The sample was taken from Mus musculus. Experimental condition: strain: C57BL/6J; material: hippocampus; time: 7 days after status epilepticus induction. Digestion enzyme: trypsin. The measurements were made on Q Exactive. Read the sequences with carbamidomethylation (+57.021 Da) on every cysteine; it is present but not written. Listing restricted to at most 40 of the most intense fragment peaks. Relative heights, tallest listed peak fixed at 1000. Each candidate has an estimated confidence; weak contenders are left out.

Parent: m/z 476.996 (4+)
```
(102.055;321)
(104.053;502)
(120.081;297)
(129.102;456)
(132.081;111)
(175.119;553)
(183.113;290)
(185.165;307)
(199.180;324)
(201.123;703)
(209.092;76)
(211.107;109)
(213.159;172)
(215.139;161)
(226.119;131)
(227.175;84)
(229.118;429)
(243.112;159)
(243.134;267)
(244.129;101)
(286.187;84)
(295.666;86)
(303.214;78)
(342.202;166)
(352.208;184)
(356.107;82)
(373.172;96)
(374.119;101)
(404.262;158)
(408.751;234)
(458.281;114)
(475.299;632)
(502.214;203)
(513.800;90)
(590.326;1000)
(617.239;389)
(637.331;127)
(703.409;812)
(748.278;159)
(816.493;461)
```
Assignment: DKEEDMLEVLLDATKR - 98%
Chemical formula: C80H137N21O30S | Bonds covered: 13 of 15 | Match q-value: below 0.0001 | Protein's organism: Mus musculus | Measured neutral mass: 1903.955 Da | Order not shown by the fragments: D1-K2, L7-E8
Peak identities:
```
(102.055;321) E immonium
(104.053;502) M immonium
(120.081;297) unknown
(129.102;456) unknown
(132.081;111) unknown
(175.119;553) y(1)
(183.113;290) unknown
(185.165;307) int. VL-28
(199.180;324) int. LL-28
(201.123;703) int. EV-28
(209.092;76) unknown
(211.107;109) int. EV-18
(213.159;172) int. VL
(215.139;161) int. LE-28
(226.119;131) b(2)-18
(227.175;84) int. LL
(229.118;429) int. EV
(243.112;159) unknown
(243.134;267) int. LE
(244.129;101) b(2)
(286.187;84) y(2)-17
(295.666;86) y(5)^2
(303.214;78) y(2)
(342.202;166) int. LEV
(352.208;184) y(6)^2
(356.107;82) int. EED-18
(373.172;96) b(3)
(374.119;101) int. EED
(404.262;158) y(3)
(408.751;234) y(7)^2
(458.281;114) y(8)^2
(475.299;632) y(4)
(502.214;203) b(4)
(513.800;90) y(9)-18^2
(590.326;1000) y(5)
(617.239;389) b(5)
(637.331;127) unknown
(703.409;812) y(6)
(748.278;159) b(6)
(816.493;461) y(7)
```